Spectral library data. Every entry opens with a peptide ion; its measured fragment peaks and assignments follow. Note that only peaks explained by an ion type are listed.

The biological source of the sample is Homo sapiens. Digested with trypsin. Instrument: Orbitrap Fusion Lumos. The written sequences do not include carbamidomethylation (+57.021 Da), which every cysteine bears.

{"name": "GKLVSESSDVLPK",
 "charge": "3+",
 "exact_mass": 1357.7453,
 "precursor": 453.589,
 "peaks": [[129.102, 8774, "y1-H2O"], [130.087, 2278, "y1-NH3"], [141.102, 1398, "b3-H2O²⁺"], [147.113, 3762, "y1"], [169.097, 1694, "b2-NH3"], [186.124, 1934, "b2"], [226.155, 1686, "y2-H2O"], [244.166, 10000, "y2"], [281.195, 1536, "b3-H2O"], [357.249, 2542, "y3"], [398.274, 2034, "b4"], [456.315, 1467, "y4"], [571.344, 2008, "y5"], [658.379, 1641, "y6"], [745.419, 1503, "y7"]]}
Reliability: 0.99